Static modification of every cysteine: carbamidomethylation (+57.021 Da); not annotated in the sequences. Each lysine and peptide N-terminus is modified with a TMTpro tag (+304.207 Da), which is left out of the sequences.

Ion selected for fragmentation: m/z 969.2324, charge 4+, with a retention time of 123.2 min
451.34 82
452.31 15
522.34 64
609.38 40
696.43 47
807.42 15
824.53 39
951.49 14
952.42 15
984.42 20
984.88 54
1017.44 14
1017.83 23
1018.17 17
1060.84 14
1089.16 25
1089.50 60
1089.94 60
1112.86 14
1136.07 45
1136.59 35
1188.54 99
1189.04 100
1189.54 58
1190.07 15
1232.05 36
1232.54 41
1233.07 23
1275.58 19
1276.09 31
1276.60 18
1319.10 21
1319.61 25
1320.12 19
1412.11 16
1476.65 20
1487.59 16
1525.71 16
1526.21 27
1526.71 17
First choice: DIEN[Deamidated]QYETQITQIEHEVSSSGQEVQSSAK
Assignment confidence: long shot, 30%
Other contenders: DIENQYETQITQ[Deamidated]IEHEVSSSGQEVQSSAK (long shot, 20%); DIENQYETQ[Deamidated]ITQIEHEVSSSGQEVQSSAK (long shot, 20%); DIENQ[Deamidated]YETQITQIEHEVSSSGQEVQSSAK (long shot, 15%)
These differ only in where the modification sits.
From protein: Keratin, type I cytoskeletal 9 (KRT9, P35527)
Protein's organism: Homo sapiens
Measured neutral mass: 3872.900 Da
Assignments (first sequence): y_1 (451.34) | y_2 (522.34) | y_3 (609.38) | y_4 (696.43) | y_5 (824.53) | b_17++ (1189.04) | b_18++ (1232.54) | b_19++ (1276.09) | b_20++ (1319.61) | b_22++ (1412.11) | b_24++ (1526.21) | y_5-NH3 (807.42) | y_1 M+1 (452.31)

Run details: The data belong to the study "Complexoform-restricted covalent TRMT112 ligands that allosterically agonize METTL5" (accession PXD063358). Sample origin: Homo sapiens. Chemical proteomic (activity-based protein profiling) study of bicyclopyrrolidine acrylamide stereoprobes to find proteins they engage stereoselectively in human cancer cells, leading to a TRMT112 ligand that acts only in the METTL5 complex. These runs are fractions of one TMT multiplex from protein-directed ABPP in Ramos cells pretreated with non-alkyne competitors or DMSO and then with stereomatched alkyne probes. Sample conditions: strain: Ramos; material: cells; extract: streptavidin enrichment of probe-labelled proteins (protein-directed ABPP); method: TMT multiplex, MS3, Orbitrap; multiplexed conditions: DMSO or competitors FWG-1A, FWG-1B, FWG-2A, FWG-2B (50 µM, 3 h) followed by alkyne probes FWG-3A, FWG-3B, FWG-4A, FWG-4B (10 µM, 1 h); fraction: 04. Proteins were digested with trypsin. The spectra were recorded with CID fragmentation. Expect fragment mass errors of up to 0.5 m/z.